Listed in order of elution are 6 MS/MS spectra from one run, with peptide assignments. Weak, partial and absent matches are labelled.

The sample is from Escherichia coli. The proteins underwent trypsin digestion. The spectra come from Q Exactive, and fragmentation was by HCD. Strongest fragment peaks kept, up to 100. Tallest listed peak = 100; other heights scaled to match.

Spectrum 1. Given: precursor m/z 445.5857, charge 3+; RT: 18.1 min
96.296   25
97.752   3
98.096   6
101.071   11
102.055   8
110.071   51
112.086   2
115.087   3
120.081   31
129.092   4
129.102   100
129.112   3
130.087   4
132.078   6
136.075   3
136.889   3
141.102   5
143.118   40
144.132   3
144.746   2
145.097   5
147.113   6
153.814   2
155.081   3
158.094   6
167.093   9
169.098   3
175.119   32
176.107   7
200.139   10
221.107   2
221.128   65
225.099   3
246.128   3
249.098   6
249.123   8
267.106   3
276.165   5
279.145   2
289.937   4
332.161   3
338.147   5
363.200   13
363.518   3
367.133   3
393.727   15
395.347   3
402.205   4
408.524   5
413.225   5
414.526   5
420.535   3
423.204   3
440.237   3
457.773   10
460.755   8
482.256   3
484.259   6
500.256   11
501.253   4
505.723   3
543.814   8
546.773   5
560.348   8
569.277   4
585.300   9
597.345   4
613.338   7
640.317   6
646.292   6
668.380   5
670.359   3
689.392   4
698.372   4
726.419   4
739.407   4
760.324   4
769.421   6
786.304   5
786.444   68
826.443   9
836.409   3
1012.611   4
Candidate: TFTAKPETVK[+57.0215]R
P(correct): 0.70
Runners-up: something else (prob. 0.30)
Labelled peaks:
y6: 786.444
a2: 221.128
y1: 175.119
imm(F): 120.081
y6^2: 393.727
y7^2: 457.773
y4: 560.348
b2: 249.123
imm(E): 102.055
y9^2: 543.814
y6-NH3: 769.421
y1-NH3: 158.094
y5: 689.392
b3-H2O: 332.161
imm(R): 129.112
imm(R-NH3): 112.086

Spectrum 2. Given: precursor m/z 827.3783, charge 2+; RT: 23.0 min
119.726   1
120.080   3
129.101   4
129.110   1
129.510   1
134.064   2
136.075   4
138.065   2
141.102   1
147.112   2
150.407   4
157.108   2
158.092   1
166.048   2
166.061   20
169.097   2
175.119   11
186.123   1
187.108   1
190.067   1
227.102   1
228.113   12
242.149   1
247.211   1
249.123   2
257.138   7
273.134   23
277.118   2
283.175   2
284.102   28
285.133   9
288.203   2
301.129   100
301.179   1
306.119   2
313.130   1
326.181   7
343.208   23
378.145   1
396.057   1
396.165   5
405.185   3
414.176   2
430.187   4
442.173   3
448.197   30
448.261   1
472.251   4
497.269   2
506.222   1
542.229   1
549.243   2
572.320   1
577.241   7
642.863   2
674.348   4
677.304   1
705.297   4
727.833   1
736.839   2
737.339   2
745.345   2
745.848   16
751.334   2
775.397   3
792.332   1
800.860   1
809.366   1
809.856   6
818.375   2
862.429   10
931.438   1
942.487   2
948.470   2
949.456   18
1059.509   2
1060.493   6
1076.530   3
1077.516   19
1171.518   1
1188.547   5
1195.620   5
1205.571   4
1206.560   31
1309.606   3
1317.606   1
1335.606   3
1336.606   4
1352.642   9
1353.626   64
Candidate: YHFEQSSTTTQ[+0.9840]PAR
P(correct): 0.98
Theoretical neutral mass: 1652.7431 Da
Species: Escherichia coli
Order not shown by the fragments: P12-A13
Labelled peaks:
b2: 301.129
y12: 1353.626
y11: 1206.560
b3: 448.197
y3: 343.208
a2: 273.134
y10: 1077.516
y9: 949.456
y13^2: 745.848
y1: 175.119
y8: 862.429
int(HF): 285.133
y3-NH3: 326.181
int(HF-CO): 257.138
b4: 577.241
y10-NH3: 1060.493
int(HFE-H2O): 396.165
y11-H2O: 1188.547
b3-H2O: 430.187
y12-NH3: 1336.606
b5: 705.297
y4: 472.251
imm(Y): 136.075
y6: 674.348
y7: 775.397
y12-H2O: 1335.606
imm(F): 120.080
prec-H2O^2: 818.375
y10-H2O: 1059.509
y13-NH3^2: 737.339
int(HFE): 414.176
int(FE): 277.118
y13-H2O^2: 736.839
int(PA): 169.097
int(FE-CO): 249.123
a4: 549.243
y1-H2O: 157.108
b6: 792.332
y9-H2O: 931.438
int(PA-CO): 141.102
a5: 677.304
y1-NH3: 158.092
int(Q[+0.9840]P): 227.102

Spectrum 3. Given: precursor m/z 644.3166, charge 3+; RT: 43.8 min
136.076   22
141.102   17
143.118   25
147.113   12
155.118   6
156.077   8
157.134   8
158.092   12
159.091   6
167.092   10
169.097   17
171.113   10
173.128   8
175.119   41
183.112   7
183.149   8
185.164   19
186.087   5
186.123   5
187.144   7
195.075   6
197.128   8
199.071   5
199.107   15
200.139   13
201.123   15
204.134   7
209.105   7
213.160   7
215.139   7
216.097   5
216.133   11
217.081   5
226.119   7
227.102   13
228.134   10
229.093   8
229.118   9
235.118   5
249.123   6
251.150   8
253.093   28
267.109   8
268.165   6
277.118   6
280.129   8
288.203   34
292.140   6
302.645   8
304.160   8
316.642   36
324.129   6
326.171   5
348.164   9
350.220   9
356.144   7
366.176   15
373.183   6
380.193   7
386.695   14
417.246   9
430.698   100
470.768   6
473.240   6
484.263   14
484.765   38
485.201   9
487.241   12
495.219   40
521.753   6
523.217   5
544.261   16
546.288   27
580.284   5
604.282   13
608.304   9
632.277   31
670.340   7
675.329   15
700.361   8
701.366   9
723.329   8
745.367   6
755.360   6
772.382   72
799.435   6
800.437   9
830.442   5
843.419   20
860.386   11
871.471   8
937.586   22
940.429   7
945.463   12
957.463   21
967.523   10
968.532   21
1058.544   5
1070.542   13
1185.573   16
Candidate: HDIEHIDLNAPEEEIR at M+1
P(correct): 0.99
Theoretical neutral mass: 1928.9228 Da
Species: Escherichia coli
Order not shown by the fragments: H1-D2
Labelled peaks:
b7^2: 430.698
y6: 772.382
y1: 175.119
b4: 495.219
b5^2: 316.642
y2: 288.203
b5: 632.277
b2: 253.093
y4: 546.288
y8: 957.463
y7: 843.419
int(AP): 169.097
int(AP-CO): 141.102
b9^2: 544.261
y10: 1185.573
int(DI-CO): 201.123
int(PE-CO): 199.107
y5: 675.329
b3: 366.176
y6^2: 386.695
int(PE): 227.102
a5: 604.282
int(LN-CO): 200.139
y9: 1070.542
b8^2: 487.241
y1-NH3: 158.092
b7: 860.386
int(LN): 228.134
y3: 417.246
int(DI): 229.118
b3-H2O: 348.164
int(HI): 251.150
int(EH): 267.109
int(IEH): 380.193
int(PEE): 356.144
y8-NH3: 940.429
b6: 745.367
b6^2: 373.183
y6-NH3: 755.360
int(NA): 186.087

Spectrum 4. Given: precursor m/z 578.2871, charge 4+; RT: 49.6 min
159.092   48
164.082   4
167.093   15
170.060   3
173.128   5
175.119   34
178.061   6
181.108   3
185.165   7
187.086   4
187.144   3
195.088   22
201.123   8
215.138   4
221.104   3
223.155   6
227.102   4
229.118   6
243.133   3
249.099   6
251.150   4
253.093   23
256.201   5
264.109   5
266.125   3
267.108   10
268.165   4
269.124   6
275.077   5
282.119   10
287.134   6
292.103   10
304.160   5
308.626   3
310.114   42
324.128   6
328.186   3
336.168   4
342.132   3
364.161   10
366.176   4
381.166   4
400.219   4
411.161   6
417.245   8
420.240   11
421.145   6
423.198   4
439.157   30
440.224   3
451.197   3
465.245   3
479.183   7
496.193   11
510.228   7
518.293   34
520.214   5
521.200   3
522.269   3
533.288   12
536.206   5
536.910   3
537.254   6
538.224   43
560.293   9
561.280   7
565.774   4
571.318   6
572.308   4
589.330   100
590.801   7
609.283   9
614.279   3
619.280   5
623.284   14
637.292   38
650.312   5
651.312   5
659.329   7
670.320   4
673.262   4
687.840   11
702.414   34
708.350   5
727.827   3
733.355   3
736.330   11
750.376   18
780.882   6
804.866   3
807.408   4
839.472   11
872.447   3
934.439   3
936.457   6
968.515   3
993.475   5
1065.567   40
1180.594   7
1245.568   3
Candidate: N[+0.9840]GHEVVLWGHDPEHIATLER
P(correct): 0.98
Theoretical neutral mass: 2309.1189 Da
Species: Escherichia coli
Order not shown by the fragments: N1-H3
Labelled peaks:
y5: 589.330
imm(W): 159.092
b5: 538.224
b3: 310.114
y9: 1065.567
b6: 637.292
y1: 175.119
y6: 702.414
y4: 518.293
b4: 439.157
int(HD): 253.093
int(GH): 195.088
b7: 750.376
int(GH-CO): 167.093
b11^2: 623.284
y9^2: 533.288
b13^2: 736.330
y7: 839.472
int(WGHD): 496.193
y7^2: 420.240
y12^2: 687.840
b3-H2O: 292.103
int(PEH): 364.161
int(HE): 267.108
a3: 282.119
int(EV-CO): 201.123
y3: 417.245
y11^2: 659.329
a5: 510.228
y10: 1180.594
y10^2: 590.801
a4: 411.161
int(HE-H2O): 249.099
y2-NH3: 287.134
y5-H2O: 571.318
y13^2: 780.882
b8: 936.457
int(GHE): 324.128
b4-H2O: 421.145
int(HI-CO): 223.155
int(EV): 229.118
b6-H2O: 619.280
b5-H2O: 520.214
y2: 304.160
b9: 993.475
int(PE): 227.102
int(WGH): 381.166
y3-NH3: 400.219
int(TL): 215.138
int(GHEV): 423.198
int(HI): 251.150
y5-NH3: 572.308
b10^2: 565.774
int(HEV): 366.176
b11: 1245.568
int(LE): 243.133
b14^3: 536.910
b7-NH3: 733.355
int(TL-CO): 187.144
b11-H2O^2: 614.279
int(EVV): 328.186
y8: 968.515
b5-NH3: 521.200
b14^2: 804.866
int(HEVV): 465.245
int(DPE): 342.132

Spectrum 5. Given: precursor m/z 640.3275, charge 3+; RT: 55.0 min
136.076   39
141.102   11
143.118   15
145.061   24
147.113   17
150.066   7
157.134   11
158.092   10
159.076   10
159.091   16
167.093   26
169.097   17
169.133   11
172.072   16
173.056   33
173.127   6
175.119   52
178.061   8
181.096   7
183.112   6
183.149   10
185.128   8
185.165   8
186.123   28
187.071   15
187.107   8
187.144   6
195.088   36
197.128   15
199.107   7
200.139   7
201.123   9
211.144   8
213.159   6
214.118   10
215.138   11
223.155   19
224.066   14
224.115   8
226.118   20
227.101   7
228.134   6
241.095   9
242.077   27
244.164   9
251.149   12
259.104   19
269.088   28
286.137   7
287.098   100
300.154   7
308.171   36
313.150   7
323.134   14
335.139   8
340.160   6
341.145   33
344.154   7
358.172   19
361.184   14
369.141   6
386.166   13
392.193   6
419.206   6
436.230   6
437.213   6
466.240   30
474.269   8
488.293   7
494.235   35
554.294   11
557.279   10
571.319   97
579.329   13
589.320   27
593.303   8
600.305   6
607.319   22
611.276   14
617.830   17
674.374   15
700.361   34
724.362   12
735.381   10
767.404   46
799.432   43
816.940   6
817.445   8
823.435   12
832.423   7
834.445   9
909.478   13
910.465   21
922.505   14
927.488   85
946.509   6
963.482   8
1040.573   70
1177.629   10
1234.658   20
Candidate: N[+0.9840]GNVGEIGHIQVEPLGER
P(correct): 0.65
Runners-up: NGN[+0.9840]VGEIGHIQVEPLGER (prob. 0.30)
These differ only in where the modification sits.
Species: Escherichia coli
Labelled peaks, taking the likeliest candidate:
b3: 287.098
y5: 571.319
y8: 927.488
y9: 1040.573
y1: 175.119
y14^2: 767.404
y7: 799.432
int(IGH): 308.171
int(GH): 195.088
y6: 700.361
b2: 173.056
b3-H2O: 269.088
int(NV-CO): 186.123
y10^2: 589.320
int(GH-CO): 167.093
a2: 145.061
y8-NH3: 910.465
y11: 1234.658
int(HI-CO): 223.155
a4: 358.172
a3: 259.104
y11^2: 617.830
int(GN): 172.072
int(GE): 187.071
y12^2: 674.374
y3: 361.184
b4: 386.166
y8-H2O: 909.478
int(HI): 251.149
y5-NH3: 554.294
y10: 1177.629
int(PL-CO): 183.149
y1-NH3: 158.092
int(NV): 214.118
int(GE-CO): 159.076
y15^2+i: 817.445
int(PL): 211.144
y4: 474.269
int(GEI): 300.154
int(QV-CO): 200.139
int(EP): 227.101
y3^2: 181.096
y3-NH3: 344.154
int(EP-CO): 199.107
b4-NH3: 369.141
y15^2: 816.940
int(EIGH): 437.213
int(GHIQ): 436.230
int(QV): 228.134

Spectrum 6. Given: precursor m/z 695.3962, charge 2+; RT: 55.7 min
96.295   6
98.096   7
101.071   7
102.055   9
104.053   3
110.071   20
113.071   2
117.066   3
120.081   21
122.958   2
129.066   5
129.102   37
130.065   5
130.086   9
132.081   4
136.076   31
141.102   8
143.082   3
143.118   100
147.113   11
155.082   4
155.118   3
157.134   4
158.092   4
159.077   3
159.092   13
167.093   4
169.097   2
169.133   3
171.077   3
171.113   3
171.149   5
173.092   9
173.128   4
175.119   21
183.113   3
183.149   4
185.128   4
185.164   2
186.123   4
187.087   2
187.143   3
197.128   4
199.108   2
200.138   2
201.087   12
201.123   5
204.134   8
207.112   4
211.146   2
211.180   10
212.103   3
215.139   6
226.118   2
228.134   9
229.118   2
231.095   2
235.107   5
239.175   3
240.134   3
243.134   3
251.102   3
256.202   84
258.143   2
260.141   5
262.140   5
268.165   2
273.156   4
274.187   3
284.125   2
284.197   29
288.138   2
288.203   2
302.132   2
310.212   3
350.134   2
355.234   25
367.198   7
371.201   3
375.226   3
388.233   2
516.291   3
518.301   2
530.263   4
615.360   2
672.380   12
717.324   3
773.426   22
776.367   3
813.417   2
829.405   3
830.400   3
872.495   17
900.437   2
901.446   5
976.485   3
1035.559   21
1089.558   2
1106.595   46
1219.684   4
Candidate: [+57.0215]-LIAYVTGVQNVR
P(correct): 0.85
Runners-up: something else (prob. 0.15)
Theoretical neutral mass: 1388.7776 Da
Species: Escherichia coli
Order not shown by the fragments: none
Labelled peaks:
a1: 143.118
a2: 256.202
y10: 1106.595
imm(Y): 136.076
b2: 284.197
b3: 355.234
y7: 773.426
y9: 1035.559
y1: 175.119
y8: 872.495
y6: 672.380
int(VQ): 228.134
imm(Q): 101.071
int(VT): 201.123
int(AY): 235.107
y1-NH3: 158.092
int(IA): 185.128
y11: 1219.684
int(IA-CO): 157.134
int(VT-CO): 173.128
int(AY-CO): 207.112
int(TG): 159.077
y3-NH3: 371.201
int(VTG-H2O): 240.134
b1: 171.113
y2: 274.187
y4: 516.291
int(VT-H2O): 183.113
int(VQ-CO): 200.138
b4: 518.301
int(VTG): 258.143
y3: 388.233
y5: 615.360